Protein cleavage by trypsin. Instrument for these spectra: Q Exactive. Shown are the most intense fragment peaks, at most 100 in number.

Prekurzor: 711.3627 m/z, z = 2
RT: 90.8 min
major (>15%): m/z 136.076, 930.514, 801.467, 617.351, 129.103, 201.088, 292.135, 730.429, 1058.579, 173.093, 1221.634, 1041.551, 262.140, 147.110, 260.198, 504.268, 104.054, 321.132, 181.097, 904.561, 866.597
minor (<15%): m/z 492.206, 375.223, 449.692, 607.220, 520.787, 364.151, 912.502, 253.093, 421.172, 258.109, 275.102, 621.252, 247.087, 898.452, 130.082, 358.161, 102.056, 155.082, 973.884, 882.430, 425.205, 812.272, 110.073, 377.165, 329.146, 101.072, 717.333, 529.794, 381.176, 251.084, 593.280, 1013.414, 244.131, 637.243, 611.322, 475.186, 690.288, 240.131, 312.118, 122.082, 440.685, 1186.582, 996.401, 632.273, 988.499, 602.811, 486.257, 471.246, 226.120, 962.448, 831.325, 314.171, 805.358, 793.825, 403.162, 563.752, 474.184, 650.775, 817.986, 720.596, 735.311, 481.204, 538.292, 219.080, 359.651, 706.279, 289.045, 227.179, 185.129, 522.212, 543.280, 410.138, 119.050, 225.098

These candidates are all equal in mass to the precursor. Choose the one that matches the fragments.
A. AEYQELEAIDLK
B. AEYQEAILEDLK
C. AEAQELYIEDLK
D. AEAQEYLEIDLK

B, peptide AEYQEAILEDLK.

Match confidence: confident
What each peak is: {"136.076": "imm. Y", "930.514": "y(8)", "801.467": "y(7)", "617.351": "y(5)", "129.103": "y(1)-H2O", "201.088": "b(2)", "730.429": "y(6)", "1058.579": "y(9)", "173.093": "a(2)", "1221.634": "y(10)", "1041.551": "y(9)-NH3", "147.110": "y(1)", "260.198": "y(2)", "504.268": "y(4)", "492.206": "b(4)", "375.223": "y(3)", "520.787": "y(9)-H2O++", "364.151": "b(3)", "912.502": "y(8)-H2O", "421.172": "int. EYQ", "258.109": "int. QE", "621.252": "b(5)", "358.161": "int. LED", "102.056": "imm. E", "329.146": "int. QEA", "101.072": "imm. Q", "529.794": "y(9)++", "611.322": "y(10)++", "475.186": "b(4)-NH3", "602.811": "y(10)-NH3++", "486.257": "y(4)-H2O", "471.246": "int. ILED", "314.171": "int. EAI", "805.358": "b(7)", "403.162": "int. EYQ-H2O", "185.129": "int. AI"}